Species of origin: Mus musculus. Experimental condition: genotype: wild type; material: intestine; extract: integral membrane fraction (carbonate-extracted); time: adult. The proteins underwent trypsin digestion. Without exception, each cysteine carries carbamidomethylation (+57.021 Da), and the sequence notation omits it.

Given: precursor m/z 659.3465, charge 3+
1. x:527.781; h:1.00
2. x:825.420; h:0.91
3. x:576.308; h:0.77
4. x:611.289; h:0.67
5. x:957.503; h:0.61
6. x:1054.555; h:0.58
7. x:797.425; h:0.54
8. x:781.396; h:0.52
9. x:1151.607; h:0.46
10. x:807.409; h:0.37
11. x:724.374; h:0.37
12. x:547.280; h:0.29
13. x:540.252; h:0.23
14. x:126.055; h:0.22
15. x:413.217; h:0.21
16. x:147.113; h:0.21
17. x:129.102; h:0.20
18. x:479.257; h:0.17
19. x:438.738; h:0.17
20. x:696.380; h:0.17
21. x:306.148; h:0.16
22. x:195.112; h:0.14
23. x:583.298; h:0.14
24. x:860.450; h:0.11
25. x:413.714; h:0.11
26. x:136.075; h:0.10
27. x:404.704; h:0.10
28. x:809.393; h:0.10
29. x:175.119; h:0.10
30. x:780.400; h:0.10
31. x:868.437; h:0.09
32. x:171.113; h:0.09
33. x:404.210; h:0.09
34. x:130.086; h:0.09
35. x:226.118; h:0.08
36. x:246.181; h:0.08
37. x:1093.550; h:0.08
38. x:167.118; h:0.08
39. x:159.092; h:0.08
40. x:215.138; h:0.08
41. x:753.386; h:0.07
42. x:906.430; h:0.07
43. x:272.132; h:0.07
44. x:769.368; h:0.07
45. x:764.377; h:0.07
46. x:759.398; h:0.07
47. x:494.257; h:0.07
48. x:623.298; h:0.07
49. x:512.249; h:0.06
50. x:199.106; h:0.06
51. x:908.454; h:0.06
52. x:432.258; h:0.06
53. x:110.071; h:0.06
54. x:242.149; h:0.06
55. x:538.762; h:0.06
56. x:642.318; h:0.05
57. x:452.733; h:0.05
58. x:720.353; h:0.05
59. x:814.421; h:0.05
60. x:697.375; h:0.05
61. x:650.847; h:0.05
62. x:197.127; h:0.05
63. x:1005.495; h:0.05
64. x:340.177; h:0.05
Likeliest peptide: RDGPNALTPPPTTPEWVK
Probability: 0.99
Next best: -
Calculated mass: 1975.0163 Da | Precursor mass error: +0.7 ppm | Intensity explained: 77% | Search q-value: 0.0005 | Order not shown by the fragments: R1-D2, G3-N5, T13-E15
What each peak is: y1-H2O at 129.102; y1-NH3 at 130.086; y1 at 147.113; Imm-W at 159.092; internal PP-CO at 167.118; internal TP-CO at 171.113; internal PP at 195.112; internal LT-H2O at 197.127; internal TP at 199.106; internal LT at 215.138; y2 at 246.181; b2 at 272.132; b6^2 at 306.148; b8-H2O^2 at 404.210; b8-NH3^2 at 404.704; b8^2 at 413.217; y3 at 432.258; b9-H2O^2 at 452.733; y8^2 at 479.257; internal PPPTT at 494.257; internal PEWV at 512.249; y9^2 at 527.781; b5 at 540.252; y10^2 at 576.308; a6 at 583.298; b6 at 611.289; internal PPTTPE at 623.298; a7 at 696.380; b7 at 724.374; y6 at 759.398; b15-NH3^2 at 764.377; a8 at 797.425; b8-H2O at 807.409; b8 at 825.420; y7 at 860.450; y8 at 957.503; y9 at 1054.555; y10 at 1151.607